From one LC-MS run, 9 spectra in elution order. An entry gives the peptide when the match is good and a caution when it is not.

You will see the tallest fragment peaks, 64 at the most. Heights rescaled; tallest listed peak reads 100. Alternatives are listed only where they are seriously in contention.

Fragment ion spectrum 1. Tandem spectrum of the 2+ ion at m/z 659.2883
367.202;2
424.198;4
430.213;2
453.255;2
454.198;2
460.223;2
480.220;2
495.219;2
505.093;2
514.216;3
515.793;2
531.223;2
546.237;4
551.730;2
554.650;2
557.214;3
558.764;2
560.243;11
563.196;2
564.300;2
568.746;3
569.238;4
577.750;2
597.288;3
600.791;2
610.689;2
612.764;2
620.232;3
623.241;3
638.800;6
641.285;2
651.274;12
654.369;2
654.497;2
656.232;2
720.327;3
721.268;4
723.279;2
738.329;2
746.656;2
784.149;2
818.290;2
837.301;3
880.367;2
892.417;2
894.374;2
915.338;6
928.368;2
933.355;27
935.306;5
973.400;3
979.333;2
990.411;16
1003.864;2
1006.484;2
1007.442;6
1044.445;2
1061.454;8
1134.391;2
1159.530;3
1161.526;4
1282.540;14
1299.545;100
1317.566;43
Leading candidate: QQKPDTGHDEY (99%)
Assigned peaks: 367.202 is b(3)-H2O, 495.219 is b(9)-H2O²⁺, 531.223 is y(9)²⁺, 560.243 is b(10)-NH3²⁺, 563.196 is y(4), 568.746 is b(10)²⁺, 569.238 is b(10)²⁺ 13C, 597.288 is b(5), 620.232 is y(5), 623.241 is internal PDTGHD, 721.268 is y(6), 738.329 is b(7)-NH3, 818.290 is y(7)-H2O, 892.417 is b(8), 915.338 is y(8)-H2O, 933.355 is y(8), 990.411 is b(9)-NH3, 1007.442 is b(9), 1044.445 is y(9)-NH3, 1061.454 is y(9), 1317.566 is parent

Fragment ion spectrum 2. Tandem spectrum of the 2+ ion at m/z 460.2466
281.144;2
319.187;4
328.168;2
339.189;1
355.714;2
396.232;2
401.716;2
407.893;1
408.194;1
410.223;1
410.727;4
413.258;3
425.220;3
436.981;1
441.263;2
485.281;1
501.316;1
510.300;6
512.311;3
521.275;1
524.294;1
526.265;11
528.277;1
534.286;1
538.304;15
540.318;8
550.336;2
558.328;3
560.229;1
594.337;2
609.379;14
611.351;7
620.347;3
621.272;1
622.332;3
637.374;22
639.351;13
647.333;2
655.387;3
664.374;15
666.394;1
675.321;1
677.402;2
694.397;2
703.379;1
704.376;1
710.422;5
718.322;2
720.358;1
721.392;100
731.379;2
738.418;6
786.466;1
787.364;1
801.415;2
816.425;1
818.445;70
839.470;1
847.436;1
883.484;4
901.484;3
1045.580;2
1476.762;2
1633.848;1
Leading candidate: TPGNRIVY (99%)
Assigned peaks: 281.144 is y(2), 328.168 is internal GNR, 425.220 is internal PGNR, 526.265 is b(5), 538.304 is internal PGNRI, 550.336 is y(4), 611.351 is a(6), 622.332 is b(6)-NH3, 637.374 is internal PGNRIV, 639.351 is b(6), 647.333 is y(5)-NH3, 664.374 is y(5), 704.376 is y(6)-NH3, 710.422 is a(7), 721.392 is y(6), 738.418 is b(7), 801.415 is y(7)-NH3, 818.445 is y(7)

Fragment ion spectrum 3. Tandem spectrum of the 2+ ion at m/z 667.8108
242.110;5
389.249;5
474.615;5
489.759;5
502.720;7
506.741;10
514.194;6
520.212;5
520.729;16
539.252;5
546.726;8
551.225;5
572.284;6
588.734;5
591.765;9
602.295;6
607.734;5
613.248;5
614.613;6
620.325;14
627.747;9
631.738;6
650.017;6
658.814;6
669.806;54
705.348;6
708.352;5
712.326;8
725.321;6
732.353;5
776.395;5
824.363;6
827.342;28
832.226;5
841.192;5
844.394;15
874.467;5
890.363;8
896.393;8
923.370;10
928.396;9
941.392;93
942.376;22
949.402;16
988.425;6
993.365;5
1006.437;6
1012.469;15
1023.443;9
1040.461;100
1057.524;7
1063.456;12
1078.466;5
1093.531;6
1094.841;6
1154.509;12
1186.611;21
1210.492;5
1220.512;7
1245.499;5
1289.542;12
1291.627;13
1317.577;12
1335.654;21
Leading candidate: SEHGTTVDNVLY (85%)
Assigned peaks: 520.729 is b(10)²⁺, 613.248 is b(6), 658.814 is parent-H2O²⁺, 705.348 is y(6)-NH3, 712.326 is b(7), 827.342 is b(8), 923.370 is b(9)-H2O, 941.392 is b(9), 1012.469 is a(10), 1023.443 is b(10)-NH3, 1040.461 is b(10)

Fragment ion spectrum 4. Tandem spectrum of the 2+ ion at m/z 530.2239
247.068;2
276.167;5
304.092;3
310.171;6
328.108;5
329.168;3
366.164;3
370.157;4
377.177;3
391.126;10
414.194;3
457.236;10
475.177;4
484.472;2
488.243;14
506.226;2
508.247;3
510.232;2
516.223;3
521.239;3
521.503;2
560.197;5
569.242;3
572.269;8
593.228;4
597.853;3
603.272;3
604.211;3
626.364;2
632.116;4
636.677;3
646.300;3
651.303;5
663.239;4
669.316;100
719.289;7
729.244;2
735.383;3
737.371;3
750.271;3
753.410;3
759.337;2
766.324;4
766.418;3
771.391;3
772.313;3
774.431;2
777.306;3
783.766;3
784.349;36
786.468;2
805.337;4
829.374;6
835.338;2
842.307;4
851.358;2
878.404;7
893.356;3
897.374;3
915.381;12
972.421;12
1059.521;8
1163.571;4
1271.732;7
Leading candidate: SGMDPDFKY (99%)
Assigned peaks: 276.167 is internal FK, 304.092 is internal GMD, 310.171 is y(2), 328.108 is internal DPD, 391.126 is b(4), 457.236 is y(3), 475.177 is internal DPDF, 488.243 is internal PDFK, 572.269 is y(4), 651.303 is y(5)-H2O, 669.316 is y(5), 750.271 is b(7), 766.324 is y(6)-H2O, 784.349 is y(6), 897.374 is y(7)-H2O, 915.381 is y(7), 972.421 is y(8)

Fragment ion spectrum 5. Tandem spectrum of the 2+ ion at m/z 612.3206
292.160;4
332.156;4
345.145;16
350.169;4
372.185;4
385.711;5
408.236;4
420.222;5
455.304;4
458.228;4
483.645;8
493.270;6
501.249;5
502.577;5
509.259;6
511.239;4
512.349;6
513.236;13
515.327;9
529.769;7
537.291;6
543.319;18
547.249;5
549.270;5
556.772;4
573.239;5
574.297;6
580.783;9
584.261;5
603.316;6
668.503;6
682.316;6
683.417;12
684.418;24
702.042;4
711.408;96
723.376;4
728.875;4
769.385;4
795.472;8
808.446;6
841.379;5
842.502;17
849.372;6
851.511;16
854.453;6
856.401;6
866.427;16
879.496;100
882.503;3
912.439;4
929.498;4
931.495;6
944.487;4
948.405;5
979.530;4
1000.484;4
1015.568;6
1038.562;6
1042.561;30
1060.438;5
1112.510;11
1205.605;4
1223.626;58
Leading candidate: RSVSIPAPAYY (99%)
Assigned peaks: 332.156 is internal PAY, 345.145 is y(2), 513.236 is y(4), 515.327 is a(5), 543.319 is b(5), 584.261 is y(5), 603.316 is parent-H2O²⁺, 683.417 is a(7), 711.408 is b(7), 808.446 is b(8), 851.511 is a(9), 879.496 is b(9), 1042.561 is b(10), 1223.626 is parent

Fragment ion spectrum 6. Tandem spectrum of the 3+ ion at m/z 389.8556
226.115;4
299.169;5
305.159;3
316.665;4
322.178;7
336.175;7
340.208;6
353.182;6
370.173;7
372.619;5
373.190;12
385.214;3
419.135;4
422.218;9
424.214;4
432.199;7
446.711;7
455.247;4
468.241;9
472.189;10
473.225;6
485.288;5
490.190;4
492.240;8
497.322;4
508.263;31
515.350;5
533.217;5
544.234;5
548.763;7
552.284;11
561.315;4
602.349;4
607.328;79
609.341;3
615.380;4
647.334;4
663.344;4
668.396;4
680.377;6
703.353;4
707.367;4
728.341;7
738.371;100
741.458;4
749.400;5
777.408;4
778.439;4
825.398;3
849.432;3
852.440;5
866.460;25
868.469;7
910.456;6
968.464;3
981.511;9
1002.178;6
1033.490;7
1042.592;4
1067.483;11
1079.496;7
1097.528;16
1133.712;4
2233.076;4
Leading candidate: ADDKMVRFW (99%)
Assigned peaks: 473.225 is b(8)-H2O²⁺, 490.190 is internal DDKM, 508.263 is y(3), 548.763 is y(8)²⁺, 607.328 is y(4), 738.371 is y(5), 849.432 is y(6)-NH3, 866.460 is y(6), 981.511 is y(7), 1079.496 is y(8)-NH3

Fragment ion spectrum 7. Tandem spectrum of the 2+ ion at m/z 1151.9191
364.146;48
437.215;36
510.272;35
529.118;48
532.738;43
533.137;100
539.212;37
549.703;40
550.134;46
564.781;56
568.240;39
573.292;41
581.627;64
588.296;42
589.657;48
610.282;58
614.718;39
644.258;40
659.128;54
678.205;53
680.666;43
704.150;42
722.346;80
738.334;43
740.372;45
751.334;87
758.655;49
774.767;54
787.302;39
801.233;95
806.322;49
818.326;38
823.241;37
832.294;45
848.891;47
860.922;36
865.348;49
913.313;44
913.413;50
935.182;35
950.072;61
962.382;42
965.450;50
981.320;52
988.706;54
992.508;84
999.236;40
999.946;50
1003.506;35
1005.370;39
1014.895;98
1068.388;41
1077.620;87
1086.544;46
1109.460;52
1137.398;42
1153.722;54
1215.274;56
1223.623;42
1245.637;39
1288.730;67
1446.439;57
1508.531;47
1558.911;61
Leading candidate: unknown

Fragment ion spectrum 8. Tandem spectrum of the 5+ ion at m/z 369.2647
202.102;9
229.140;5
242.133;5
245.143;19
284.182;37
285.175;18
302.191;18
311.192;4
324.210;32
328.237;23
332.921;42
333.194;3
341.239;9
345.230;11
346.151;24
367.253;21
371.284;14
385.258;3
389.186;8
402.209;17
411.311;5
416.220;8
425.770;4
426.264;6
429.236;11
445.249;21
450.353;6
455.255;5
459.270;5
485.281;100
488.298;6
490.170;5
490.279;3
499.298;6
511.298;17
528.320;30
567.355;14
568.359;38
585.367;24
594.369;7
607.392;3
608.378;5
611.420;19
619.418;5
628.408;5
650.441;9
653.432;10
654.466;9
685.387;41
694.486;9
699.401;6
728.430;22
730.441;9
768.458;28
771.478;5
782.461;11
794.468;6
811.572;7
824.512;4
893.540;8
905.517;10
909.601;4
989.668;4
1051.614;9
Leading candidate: not identified

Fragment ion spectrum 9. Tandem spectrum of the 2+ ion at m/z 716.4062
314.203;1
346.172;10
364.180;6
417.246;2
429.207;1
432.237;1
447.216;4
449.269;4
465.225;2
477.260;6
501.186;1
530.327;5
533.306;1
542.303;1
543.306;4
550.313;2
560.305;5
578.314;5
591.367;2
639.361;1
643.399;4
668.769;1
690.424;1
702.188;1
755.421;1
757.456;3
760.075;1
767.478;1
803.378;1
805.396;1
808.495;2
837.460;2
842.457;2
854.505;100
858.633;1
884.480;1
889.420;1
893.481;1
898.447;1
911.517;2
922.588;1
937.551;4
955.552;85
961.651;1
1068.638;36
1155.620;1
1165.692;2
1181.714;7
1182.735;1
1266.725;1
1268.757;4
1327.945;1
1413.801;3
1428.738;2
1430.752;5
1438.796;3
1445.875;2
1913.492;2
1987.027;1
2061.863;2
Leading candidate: YSIITPNILRLE (99%)
Assigned peaks: 314.203 is internal SII, 346.172 is b(3)-H2O, 364.180 is b(3), 417.246 is y(3), 449.269 is a(4), 477.260 is b(4), 530.327 is y(4), 550.313 is a(5), 560.305 is b(5)-H2O, 578.314 is b(5), 591.367 is y(10)²⁺, 643.399 is y(5), 757.456 is y(6), 837.460 is y(7)-NH3, 854.505 is y(7), 884.480 is b(8)-H2O, 937.551 is y(8)-H2O, 955.552 is y(8), 1068.638 is y(9), 1181.714 is y(10), 1182.735 is y(10) 13C, 1266.725 is b(11)-H2O, 1268.757 is y(11)

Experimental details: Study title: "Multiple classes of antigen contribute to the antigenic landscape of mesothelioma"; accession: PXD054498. The biological source of the sample is Homo sapiens. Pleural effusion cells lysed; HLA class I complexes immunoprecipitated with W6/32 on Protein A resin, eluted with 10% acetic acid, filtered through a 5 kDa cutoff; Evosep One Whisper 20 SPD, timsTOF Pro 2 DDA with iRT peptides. The sample: material: pleural effusion cells; clinical group: epithelioid malignant pleural mesothelioma; extract: HLA class I peptides (W6/32 immunoprecipitation). Enzyme: none (no digestion step). Mass spectrometer: Bruker Daltonics timsTOF series.